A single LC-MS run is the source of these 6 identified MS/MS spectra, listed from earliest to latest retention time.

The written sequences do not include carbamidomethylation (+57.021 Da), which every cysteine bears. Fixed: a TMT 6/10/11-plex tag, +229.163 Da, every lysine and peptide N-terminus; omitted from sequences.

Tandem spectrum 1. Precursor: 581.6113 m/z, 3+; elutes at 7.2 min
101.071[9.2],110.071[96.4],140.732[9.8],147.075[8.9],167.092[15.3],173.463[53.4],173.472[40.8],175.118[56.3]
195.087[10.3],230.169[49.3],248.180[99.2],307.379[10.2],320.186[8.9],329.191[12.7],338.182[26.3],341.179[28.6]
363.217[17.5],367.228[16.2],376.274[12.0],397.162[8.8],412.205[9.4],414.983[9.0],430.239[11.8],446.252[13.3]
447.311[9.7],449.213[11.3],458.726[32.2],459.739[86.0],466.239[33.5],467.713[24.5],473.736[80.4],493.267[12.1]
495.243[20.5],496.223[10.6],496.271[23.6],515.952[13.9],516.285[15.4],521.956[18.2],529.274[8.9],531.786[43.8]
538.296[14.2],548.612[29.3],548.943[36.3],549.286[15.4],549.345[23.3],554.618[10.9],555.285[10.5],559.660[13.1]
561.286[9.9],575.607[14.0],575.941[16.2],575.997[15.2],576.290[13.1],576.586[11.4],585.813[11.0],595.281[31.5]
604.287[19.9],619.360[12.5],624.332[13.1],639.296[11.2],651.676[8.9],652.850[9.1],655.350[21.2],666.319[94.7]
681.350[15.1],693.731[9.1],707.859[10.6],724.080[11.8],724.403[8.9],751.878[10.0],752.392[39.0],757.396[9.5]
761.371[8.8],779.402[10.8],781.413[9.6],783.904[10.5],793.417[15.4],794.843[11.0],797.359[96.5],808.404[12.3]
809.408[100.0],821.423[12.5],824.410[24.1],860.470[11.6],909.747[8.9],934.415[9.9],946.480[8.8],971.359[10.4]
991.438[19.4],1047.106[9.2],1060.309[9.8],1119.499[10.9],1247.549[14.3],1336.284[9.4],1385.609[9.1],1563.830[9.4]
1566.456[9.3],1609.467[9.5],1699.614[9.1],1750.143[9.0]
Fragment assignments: b6 at 809.408; y7 at 797.359; Imm-H at 110.071; y6 at 666.319; b7 2+ at 473.736; y1 at 175.118; intact tag at 230.169; b5 at 752.392; y4 at 466.239; y5 at 595.281; b4 2+ at 341.179; y8 2+ at 467.713; b2 at 496.271; y9 at 991.438; b1 at 367.228; parent-NH3 3+ at 575.941; internal GH-CO at 167.092; b4 at 681.350; y12 at 1247.549; parent-H2O 3+ at 575.607; b3 at 624.332; y4-NH3 at 449.213; b10 2+ at 639.296; y11 at 1119.499; y9 2+ at 496.223; internal GH at 195.087; y8 at 934.415; a6 at 781.413; Imm-Q at 101.071; internal AGHM at 397.162
Rank 1: HEQGAGHMAEGYAR (confidence 0.99)
PTMs: only the fixed ones; Theoretical neutral mass: 1741.8157 Da; Precursor mass error: -2.1 ppm; Share of listed intensity explained: 45%; Protein: Acetolactate synthase (CTHT_0031330, G0S4K5); Measured neutral mass: 1741.812 Da

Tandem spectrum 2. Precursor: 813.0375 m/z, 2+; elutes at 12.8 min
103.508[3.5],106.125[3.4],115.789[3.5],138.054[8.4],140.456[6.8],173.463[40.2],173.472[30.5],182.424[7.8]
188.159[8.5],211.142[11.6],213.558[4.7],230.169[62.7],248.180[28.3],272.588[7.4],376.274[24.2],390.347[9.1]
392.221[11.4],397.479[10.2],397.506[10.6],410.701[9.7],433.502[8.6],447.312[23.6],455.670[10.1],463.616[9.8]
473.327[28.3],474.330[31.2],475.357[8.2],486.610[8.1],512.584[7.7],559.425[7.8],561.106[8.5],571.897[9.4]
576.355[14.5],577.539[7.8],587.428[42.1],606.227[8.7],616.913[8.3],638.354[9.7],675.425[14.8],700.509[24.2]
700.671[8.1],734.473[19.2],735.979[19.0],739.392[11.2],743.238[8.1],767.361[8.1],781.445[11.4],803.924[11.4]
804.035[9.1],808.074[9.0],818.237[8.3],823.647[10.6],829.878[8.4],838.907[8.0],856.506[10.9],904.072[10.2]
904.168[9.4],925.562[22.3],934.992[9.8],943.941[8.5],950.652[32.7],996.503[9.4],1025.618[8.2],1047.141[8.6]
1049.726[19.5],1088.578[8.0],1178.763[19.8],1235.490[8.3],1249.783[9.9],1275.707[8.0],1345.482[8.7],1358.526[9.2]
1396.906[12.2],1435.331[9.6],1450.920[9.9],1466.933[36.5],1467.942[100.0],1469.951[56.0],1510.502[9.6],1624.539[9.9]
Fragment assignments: intact tag at 230.169; b1 at 587.428; b4 at 950.652; y1 at 376.274; b2 at 700.509; y2 at 447.312; y6 at 925.562; b6 at 1178.763; b5 at 1049.726; y4 at 675.425; y3 at 576.355; parent-H2O 2+ at 804.035; a1 at 559.425
Rank 1: KIIHVEAK (confidence 0.99)
PTMs: only the fixed ones; Theoretical neutral mass: 1624.0644 Da; Precursor mass error: -2.5 ppm; Share of listed intensity explained: 26%; Protein: MAP kinase kinase-like protein (CTHT_0051090, G0SDA6); Measured neutral mass: 1624.060 Da

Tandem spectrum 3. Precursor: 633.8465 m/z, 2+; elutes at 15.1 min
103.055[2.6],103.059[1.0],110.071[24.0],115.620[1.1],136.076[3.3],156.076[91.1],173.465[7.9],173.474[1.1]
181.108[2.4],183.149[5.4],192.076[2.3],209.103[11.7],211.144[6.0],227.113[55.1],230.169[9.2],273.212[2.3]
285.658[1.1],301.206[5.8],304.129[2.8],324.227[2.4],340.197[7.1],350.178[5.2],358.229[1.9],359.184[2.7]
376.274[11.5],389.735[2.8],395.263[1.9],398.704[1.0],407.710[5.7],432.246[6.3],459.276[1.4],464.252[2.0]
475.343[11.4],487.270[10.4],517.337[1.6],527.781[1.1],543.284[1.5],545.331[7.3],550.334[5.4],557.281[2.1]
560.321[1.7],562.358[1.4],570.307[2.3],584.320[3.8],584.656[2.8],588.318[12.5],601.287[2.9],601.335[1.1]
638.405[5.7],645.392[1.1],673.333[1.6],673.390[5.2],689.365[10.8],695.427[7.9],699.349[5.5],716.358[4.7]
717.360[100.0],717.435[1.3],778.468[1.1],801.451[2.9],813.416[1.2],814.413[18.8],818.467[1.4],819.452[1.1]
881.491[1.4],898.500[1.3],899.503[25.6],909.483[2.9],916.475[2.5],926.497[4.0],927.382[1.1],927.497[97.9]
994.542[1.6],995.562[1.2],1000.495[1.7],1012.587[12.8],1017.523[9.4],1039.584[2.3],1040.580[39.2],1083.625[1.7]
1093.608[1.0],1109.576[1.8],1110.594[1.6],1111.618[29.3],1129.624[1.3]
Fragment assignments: b5 at 717.360; b7 at 927.497; y1 at 156.076; y2 at 227.113; b8 at 1040.580; b9 at 1111.618; a7 at 899.503; Imm-H at 110.071; b6 at 814.413; a8 at 1012.587; b4 at 588.318; y2-H2O at 209.103; a5 at 689.365; b3 at 487.270; intact tag at 230.169; y3 at 340.197; internal PL at 211.144; b1 at 301.206; b5-H2O at 699.349; internal PL-CO at 183.149; y5 at 550.334; internal PLI at 324.227; a1 at 273.212; b4-H2O at 570.307; internal PLIA at 395.263; b2 at 358.229; a4 at 560.321; a9 at 1083.625; a3 at 459.276; b9-H2O at 1093.608
Rank 1: AGETEPLIAH (confidence 0.99)
PTMs: only the fixed ones; Theoretical neutral mass: 1265.6819 Da; Precursor mass error: -2.7 ppm; Share of listed intensity explained: 78%; Protein: Reticulon-like protein (CTHT_0038600, G0S8M4); Measured neutral mass: 1265.678 Da

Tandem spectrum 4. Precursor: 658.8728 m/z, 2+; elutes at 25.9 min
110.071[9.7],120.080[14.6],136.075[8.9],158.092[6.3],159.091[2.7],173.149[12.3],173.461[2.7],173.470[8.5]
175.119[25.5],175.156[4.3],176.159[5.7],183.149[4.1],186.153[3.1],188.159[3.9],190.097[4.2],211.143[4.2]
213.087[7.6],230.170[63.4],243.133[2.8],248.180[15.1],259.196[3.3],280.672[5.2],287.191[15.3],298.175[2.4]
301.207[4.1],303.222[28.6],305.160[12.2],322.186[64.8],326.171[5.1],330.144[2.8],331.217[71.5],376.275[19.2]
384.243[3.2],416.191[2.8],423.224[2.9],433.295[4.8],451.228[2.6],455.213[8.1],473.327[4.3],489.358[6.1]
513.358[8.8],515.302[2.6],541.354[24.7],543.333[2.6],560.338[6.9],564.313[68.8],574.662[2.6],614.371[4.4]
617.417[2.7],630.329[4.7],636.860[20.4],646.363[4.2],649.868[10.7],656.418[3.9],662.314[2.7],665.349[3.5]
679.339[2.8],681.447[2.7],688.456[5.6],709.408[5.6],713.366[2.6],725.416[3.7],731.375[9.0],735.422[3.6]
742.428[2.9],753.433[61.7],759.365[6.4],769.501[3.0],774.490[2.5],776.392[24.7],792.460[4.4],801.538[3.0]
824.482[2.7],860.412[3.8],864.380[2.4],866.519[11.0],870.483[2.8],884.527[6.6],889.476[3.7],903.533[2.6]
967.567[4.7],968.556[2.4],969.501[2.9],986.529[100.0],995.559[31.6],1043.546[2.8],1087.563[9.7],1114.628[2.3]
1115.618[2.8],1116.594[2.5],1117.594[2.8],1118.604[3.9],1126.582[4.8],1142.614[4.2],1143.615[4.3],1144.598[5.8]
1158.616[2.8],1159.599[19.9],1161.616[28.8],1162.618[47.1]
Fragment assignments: y8 at 986.529; b1 at 331.217; y4 at 564.313; y2 at 322.186; intact tag at 230.170; b5 at 753.433; b7 at 995.559; a1 at 303.222; y1 at 175.119; b3 at 541.354; y6 at 776.392; Imm-F at 120.080; y2-NH3 at 305.160; b6 at 866.519; parent-H2O 2+ at 649.868; a3 at 513.358; internal PDIE at 455.213; internal PD at 213.087; y6-NH3 at 759.365; y1-NH3 at 158.092; internal LPD at 326.171; a7 at 967.567; internal PL at 211.143; internal PL-CO at 183.149; y7 at 889.476; b5-H2O at 735.422; internal PLPDIE at 665.349; y8-NH3 at 969.501; internal PLPD at 423.224; y5 at 679.339; internal IE at 243.133; y5-NH3 at 662.314; y3 at 451.228
Rank 1: TPLPDIEFR (confidence 0.99)
PTMs: only the fixed ones; Theoretical neutral mass: 1315.7339 Da; Precursor mass error: -2.2 ppm; Share of listed intensity explained: 62%; Protein: Uncharacterized protein (CTHT_0005230, G0RY33); Measured neutral mass: 1315.731 Da

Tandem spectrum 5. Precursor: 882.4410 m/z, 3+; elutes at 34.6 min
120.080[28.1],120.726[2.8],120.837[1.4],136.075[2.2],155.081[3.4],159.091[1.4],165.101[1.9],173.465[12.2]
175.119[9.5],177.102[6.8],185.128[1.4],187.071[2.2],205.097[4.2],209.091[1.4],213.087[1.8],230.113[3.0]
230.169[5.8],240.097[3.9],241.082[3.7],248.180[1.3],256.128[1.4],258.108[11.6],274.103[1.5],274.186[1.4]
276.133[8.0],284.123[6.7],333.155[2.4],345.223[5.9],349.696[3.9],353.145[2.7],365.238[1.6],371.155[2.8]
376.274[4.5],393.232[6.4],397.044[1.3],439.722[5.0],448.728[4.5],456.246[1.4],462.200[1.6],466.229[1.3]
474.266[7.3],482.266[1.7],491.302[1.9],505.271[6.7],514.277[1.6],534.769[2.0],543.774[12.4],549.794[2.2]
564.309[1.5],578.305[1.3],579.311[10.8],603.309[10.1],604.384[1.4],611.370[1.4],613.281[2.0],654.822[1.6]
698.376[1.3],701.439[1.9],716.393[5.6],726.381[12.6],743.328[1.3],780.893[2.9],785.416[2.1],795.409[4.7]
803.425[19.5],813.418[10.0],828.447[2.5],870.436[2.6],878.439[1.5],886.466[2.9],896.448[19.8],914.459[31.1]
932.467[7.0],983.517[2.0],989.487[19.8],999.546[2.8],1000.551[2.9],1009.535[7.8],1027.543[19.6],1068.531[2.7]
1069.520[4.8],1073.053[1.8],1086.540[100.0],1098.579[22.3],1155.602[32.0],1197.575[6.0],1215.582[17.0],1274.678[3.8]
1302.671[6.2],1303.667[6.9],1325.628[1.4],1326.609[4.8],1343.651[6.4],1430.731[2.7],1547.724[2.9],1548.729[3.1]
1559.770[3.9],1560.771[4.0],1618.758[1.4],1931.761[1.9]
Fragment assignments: y10 at 1086.540; b8 at 1155.602; b5 at 914.459; Imm-F at 120.080; b7 at 1098.579; b5-H2O at 896.448; y9 at 989.487; b6 at 1027.543; y7 at 803.425; y11 at 1215.582; b3 at 726.381; y10 2+ at 543.774; internal QE at 258.108; b2 at 579.311; y5 at 603.309; b4 at 813.418; y1 at 175.119; internal FQ at 276.133; b6-H2O at 1009.535; y4 at 474.266; y8 at 932.467; b9 M+1 at 1303.667; internal GF-CO at 177.102; internal EPG at 284.123; b1 at 393.232; y12 at 1343.651; b9 at 1302.671; y11-H2O at 1197.575; y3 at 345.223; intact tag at 230.169; y6 at 716.393; y10-NH3 at 1069.520; y12-NH3 at 1326.609; b4-H2O at 795.409; internal GF at 205.097; b11 M+1 at 1560.771; internal QE-H2O at 240.097; y6-H2O 2+ at 349.696; b11 at 1559.770; a9 at 1274.678; internal PG at 155.081; y14 M+1 at 1548.729; internal QE-CO at 230.113; a5 at 886.466; a6 M+1 at 1000.551; y14 at 1547.724; internal PGES at 371.155; a6 at 999.546; b10 at 1430.731; y10-H2O at 1068.531; internal GFQ at 333.155; internal GE at 187.071; Imm-Y at 136.075; y7-H2O at 785.416; y10-H2O 2+ at 534.769; internal PGESIE at 613.281; a1 at 365.238; internal GFQE at 462.200; internal GES at 274.103; Imm-W at 159.091; y15 at 1618.758; y12-H2O at 1325.628; internal LA at 185.128; y2 at 274.186
Rank 1: YWFSTLAGFQEPGESIEEAVR (confidence 0.99)
PTMs: only the fixed ones; Theoretical neutral mass: 2644.3012 Da; Precursor mass error: -0.0 ppm; Share of listed intensity explained: 86%; Protein: NAD(+) diphosphatase (CTHT_0023570, G0S500); Measured neutral mass: 2644.301 Da

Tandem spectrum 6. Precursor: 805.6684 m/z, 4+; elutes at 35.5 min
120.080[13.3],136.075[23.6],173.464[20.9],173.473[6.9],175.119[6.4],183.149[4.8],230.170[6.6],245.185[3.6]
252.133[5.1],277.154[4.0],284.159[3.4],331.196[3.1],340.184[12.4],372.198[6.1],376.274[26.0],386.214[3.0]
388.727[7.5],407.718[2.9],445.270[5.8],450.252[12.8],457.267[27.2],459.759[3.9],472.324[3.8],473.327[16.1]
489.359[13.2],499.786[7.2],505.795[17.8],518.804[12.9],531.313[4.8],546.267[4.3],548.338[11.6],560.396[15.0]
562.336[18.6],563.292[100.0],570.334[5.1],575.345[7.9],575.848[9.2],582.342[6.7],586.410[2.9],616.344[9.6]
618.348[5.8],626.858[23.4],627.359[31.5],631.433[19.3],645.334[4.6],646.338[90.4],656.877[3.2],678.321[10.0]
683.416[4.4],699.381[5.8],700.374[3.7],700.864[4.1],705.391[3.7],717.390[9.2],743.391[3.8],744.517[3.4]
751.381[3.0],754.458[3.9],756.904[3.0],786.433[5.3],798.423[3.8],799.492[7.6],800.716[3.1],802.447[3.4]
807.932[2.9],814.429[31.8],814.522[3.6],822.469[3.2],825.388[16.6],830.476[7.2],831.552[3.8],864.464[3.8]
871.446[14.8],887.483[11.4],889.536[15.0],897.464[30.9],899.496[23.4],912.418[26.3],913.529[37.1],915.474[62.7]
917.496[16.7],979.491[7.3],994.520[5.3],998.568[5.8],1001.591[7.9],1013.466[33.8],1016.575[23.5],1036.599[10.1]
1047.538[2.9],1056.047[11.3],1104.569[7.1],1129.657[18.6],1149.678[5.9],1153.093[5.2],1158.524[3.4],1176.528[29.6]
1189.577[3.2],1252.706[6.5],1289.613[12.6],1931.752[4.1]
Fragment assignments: y4 at 563.292; b4 at 646.338; b7 at 915.474; y8 at 1013.466; b6 at 814.429; b7-H2O at 897.464; y9 at 1176.528; y7 at 912.418; Imm-Y at 136.075; y6 at 825.388; Imm-F at 120.080; y10 at 1289.613; a7 at 887.483; y19 2+ at 1056.047; y5 at 678.321; y20 2+ at 1104.569; intact tag at 230.170; y1 at 175.119; a6 at 786.433; b8-H2O at 994.520; y21 2+ at 1153.093; internal PPG at 252.133; b3 at 531.313; y4-NH3 at 546.267; internal LY at 277.154; b5 at 743.391; y9-H2O at 1158.524; y19-NH3 2+ at 1047.538
Rank 1: GPFDPATPPPPGGLTLSVLYTSFDPYQR (confidence 0.99)
PTMs: only the fixed ones; Theoretical neutral mass: 3218.6491 Da; Precursor mass error: -1.4 ppm; Share of listed intensity explained: 45%; Protein: Dehydrogenase FUB6 (CTHT_0049510, G0SBA4); Measured neutral mass: 3218.644 Da

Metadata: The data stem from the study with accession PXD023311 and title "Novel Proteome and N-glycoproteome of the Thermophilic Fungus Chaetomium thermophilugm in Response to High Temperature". Taxon: Thermochaetoides thermophila. Sample conditions: strain: CGMCC 3.17990; material: mycelium; medium: CCM medium; time: 3 days growth; temperature: 30, 50 and 55 °C mixed in one TMT set; fraction: 1. Cleavage enzyme: trypsin. Instrument = Q Exactive Plus; fragmentation = HCD.